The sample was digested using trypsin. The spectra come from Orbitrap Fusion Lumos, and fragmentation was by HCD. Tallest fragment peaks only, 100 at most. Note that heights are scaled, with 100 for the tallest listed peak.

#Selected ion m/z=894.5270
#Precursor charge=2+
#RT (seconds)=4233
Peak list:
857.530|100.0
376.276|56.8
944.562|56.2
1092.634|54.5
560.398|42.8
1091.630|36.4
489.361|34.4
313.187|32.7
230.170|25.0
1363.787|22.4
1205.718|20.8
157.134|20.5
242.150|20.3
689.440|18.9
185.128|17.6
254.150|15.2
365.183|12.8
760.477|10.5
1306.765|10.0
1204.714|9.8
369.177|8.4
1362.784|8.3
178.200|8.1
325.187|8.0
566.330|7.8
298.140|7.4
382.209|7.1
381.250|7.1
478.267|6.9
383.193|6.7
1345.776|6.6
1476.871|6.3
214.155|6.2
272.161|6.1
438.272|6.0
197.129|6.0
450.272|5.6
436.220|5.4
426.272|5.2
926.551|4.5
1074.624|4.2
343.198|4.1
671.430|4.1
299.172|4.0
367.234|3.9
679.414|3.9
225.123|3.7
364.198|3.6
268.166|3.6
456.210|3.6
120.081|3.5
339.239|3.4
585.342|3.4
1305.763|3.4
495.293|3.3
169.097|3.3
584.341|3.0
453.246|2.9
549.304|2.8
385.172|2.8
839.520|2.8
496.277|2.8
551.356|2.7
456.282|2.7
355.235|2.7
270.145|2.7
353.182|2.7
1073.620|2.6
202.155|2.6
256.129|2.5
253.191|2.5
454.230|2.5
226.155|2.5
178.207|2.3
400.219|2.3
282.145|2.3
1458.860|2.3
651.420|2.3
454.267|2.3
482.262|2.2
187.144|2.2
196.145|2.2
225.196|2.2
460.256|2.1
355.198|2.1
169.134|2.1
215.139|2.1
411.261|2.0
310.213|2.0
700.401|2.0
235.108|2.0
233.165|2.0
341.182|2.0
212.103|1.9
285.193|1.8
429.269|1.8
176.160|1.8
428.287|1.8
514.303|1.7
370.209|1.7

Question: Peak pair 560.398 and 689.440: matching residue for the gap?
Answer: The two peaks differ by 129.042; this matches glutamate (E), residue mass 129.043.

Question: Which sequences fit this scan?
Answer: ALQLGTLFSPAEALK(tmt)
ID confidence: 0.99
Next best: none in contention

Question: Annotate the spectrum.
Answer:
y1	376.276
y2	489.361
y3	560.398
y4	689.440
y5	760.477
y6	857.530
y7	944.562
y8	1091.630
y9	1204.714
y10	1305.763
y11	1362.784
b2	185.128
b3	313.187
b4	426.272
b6	584.341
y4-H2O	671.430
y6-H2O	839.520
y7-H2O	926.551
y8-H2O	1073.620
b6-H2O	566.330
b7-H2O	679.414
a2	157.134
a3	285.193
int(PA)	169.097
int(TL-CO)	187.144
int(TL-H2O)	197.129
int(LQ-CO)	214.155
int(TL)	215.139
int(FS)	235.108
int(LQ)	242.150
int(LGT-H2O)	254.150
int(SPA)	256.129
int(LGT)	272.161
int(PAE)	298.140
int(QLG)	299.172
int(LQL)	355.235
int(PAEA)	369.177
int(SPAE)	385.172
int(QLGT)	400.219
int(PAEAL)	482.262
imm F	120.081
cleaved tag	230.170

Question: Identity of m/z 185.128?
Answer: Ion b2 is the peak at m/z 185.128: the first 2 residues (AL), charge 1+.

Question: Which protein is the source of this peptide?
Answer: Enoyl-CoA delta isomerase 1, mitochondrial (Eci1, P42125), residues 192 to 206.

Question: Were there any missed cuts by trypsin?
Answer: No site was missed.